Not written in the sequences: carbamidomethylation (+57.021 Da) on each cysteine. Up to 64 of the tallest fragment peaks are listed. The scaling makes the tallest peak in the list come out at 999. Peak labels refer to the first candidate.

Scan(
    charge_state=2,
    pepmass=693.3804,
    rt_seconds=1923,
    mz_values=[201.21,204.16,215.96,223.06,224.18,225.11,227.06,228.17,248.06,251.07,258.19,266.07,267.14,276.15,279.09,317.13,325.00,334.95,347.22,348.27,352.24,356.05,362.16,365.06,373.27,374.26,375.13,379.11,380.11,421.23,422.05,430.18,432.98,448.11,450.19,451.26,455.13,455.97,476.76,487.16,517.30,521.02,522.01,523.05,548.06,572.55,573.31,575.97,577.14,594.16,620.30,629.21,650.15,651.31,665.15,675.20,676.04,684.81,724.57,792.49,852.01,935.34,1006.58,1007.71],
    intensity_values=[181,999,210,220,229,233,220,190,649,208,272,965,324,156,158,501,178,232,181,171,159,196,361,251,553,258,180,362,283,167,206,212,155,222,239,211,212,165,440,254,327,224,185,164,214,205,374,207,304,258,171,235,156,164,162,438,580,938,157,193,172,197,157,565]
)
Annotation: 204.16 (y2 +GK) | 317.13 (y3 +L) | 517.30 (y5 +TV) | 792.49 (y7 +FQ) | 1007.71 (y9 +SQ) | 573.31 (y10++ +H) | 379.11 (b3 +QLH) | 594.16 (b5 +SQ) | 224.18 (b2-H2O) | 225.11 (b2-NH3) | 362.16 (b3-NH3) | 448.11 (b4-H2O) | 577.14 (b5-NH3)
Candidate peptides:
* QLHSQFQTVLGK: 99%
Molecular formula: C62H100N18O18 | Theoretical neutral mass: 1384.7463 Da | Explained intensity: 27% | Bonds covered: 6 of 11 | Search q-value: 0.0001 | Neutral mass: 1384.746 Da

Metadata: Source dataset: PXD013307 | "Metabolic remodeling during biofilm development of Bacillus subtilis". Biological source: Bacillus subtilis subsp. subtilis NCIB 3610 = ATCC 6051 = DSM 10. The sample: strain: NCIB 3610; material: pellicle biofilm cells; time: 32 h. Proteins were proteolysed with trypsin. The fragments were produced by HCD. Fragments were measured at unit resolution, so match them within 0.5 m/z.